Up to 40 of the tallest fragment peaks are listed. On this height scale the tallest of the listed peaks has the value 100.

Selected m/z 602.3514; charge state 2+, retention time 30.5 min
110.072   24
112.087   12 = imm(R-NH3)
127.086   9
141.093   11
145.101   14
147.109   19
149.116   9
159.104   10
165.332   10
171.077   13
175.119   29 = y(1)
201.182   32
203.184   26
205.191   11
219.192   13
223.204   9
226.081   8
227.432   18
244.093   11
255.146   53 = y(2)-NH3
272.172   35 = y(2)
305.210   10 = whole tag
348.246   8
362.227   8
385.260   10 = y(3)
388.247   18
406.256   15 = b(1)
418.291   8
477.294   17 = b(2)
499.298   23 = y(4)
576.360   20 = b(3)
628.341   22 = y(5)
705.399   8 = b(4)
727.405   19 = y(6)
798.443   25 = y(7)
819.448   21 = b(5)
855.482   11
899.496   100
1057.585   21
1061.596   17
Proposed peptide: (itraq8)-TAVENLPR
Confidence: 0.99
Molecular formula: C45[13C]7H90N15[15N]O16
Theoretical neutral mass: 1202.6926 Da
Explained intensity: 42%
Cleavages seen: 7 of 7
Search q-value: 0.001
From protein: E3 ubiquitin-protein ligase RNF181 (RNF181, A0A452DXF6)
Location: 57-64
Order taken from the database: none

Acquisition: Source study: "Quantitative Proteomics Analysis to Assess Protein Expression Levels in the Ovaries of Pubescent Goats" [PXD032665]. The origin of the sample is Capra hircus. The sample: strain: Anhui white goat; material: ovary; itraq mix: prepubertal and pubertal ovaries. Digestion was done with trypsin. The experiment used Q Exactive HF as its mass spectrometer.